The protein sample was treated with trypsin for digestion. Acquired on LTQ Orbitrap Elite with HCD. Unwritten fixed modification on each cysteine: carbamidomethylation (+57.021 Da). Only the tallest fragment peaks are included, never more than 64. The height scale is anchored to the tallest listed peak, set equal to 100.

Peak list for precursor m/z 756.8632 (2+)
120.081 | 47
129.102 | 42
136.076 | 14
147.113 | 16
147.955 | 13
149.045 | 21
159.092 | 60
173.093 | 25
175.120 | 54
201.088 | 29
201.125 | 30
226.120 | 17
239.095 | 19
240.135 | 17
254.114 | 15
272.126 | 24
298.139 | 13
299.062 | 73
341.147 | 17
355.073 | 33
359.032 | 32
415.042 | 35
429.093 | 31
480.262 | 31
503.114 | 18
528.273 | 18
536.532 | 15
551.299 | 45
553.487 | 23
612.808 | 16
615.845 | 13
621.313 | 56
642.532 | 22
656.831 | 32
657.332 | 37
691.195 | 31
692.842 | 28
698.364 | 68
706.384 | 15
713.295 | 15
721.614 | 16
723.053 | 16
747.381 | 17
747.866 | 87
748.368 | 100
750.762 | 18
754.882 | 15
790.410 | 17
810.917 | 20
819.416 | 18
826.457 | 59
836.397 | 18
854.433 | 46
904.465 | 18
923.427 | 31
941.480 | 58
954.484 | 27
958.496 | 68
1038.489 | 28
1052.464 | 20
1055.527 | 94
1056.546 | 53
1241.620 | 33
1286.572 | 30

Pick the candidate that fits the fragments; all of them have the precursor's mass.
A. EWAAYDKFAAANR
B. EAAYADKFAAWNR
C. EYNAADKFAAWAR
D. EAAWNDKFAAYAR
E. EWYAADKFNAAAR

It is D, EAAWNDKFAAYAR. Matched b and y ion counts: 3 for A, 7 for B, 1 for C, 13 for D and 1 for E.

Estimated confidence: 0.99
Fragment assignments: [(120.081, "imm(F)"), (136.076, "imm(Y)"), (159.092, "imm(W)"), (173.093, "a2"), (175.120, "y1"), (201.088, "b2"), (254.114, "b3-H2O"), (272.126, "b3"), (480.262, "y4"), (528.273, "y9²⁺"), (551.299, "y5"), (612.808, "y10-NH3²⁺"), (621.313, "y10²⁺"), (656.831, "y11²⁺"), (657.332, "y11²⁺ isotope"), (698.364, "y6"), (747.866, "precursor-H2O²⁺"), (748.368, "precursor-NH3²⁺"), (826.457, "y7"), (941.480, "y8"), (1038.489, "y9-NH3"), (1055.527, "y9"), (1241.620, "y10")]